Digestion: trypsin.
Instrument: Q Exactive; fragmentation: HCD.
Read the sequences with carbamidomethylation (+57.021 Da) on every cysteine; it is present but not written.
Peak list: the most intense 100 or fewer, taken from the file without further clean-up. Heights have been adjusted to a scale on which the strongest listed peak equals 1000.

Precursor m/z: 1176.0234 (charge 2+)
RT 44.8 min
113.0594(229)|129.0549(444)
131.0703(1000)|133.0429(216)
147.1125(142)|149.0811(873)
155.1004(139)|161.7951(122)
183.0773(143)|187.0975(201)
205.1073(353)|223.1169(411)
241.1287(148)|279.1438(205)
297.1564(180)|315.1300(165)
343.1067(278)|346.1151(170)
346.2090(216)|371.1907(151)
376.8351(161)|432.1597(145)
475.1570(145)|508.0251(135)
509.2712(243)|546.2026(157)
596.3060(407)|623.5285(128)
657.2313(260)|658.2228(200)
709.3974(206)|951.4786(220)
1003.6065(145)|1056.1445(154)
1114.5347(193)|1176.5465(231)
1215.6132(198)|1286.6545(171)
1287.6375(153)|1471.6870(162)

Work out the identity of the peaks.
ion	m/z
y(1)	147.1125
y(3)	346.2090
y(4)	509.2712
y(5)	596.3060
y(6)	709.3974
y(8)	951.4786
y(9)	1114.5347
y(10)	1215.6132
y(11)	1286.6545
b(4)	432.1597
b(5)	546.2026
b(2)-18	183.0773
b(3)-18	343.1067
b(6)-18	657.2313
b(6)-17	658.2228
int(ANE)	315.1300
imm. C(cam)	133.0429

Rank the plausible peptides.
EACANEAATM(ox)ATYNQLSYAQK
ID confidence: 0.99

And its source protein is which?
Stabilin-2 (STAB2, Q8WWQ8), residues 2218 to 2238.